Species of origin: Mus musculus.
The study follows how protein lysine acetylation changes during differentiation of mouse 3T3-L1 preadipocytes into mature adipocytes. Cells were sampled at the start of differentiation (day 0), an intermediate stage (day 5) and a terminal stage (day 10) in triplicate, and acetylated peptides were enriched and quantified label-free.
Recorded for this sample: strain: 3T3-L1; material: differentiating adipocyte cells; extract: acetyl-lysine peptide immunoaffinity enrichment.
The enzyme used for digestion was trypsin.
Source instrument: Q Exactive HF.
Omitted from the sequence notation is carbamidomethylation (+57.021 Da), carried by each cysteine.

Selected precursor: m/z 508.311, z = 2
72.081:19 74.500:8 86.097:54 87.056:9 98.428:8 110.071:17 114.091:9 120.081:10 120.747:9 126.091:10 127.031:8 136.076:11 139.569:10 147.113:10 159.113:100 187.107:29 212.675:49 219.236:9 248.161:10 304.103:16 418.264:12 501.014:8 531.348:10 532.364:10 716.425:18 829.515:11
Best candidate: SVLQGK[+42.0106]LTK, probability 0.98
Modified residues: acetylation on K6; Formula: C45H82N12O14; Matched intensity: 57%; Bond coverage: 5 of 8; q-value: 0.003; Precursor neutral mass: 1014.607 Da; Order taken from the database: S1-V2, Q4-G5, K6-L7
Matched peaks:
- 72.081: imm. V
- 86.097: imm. L/I
- 126.091: imm. K(ac)-NH3
- 147.113: y1
- 159.113: a2
- 187.107: b2
- 248.161: y2
- 531.348: y4
- 716.425: y6
- 829.515: y7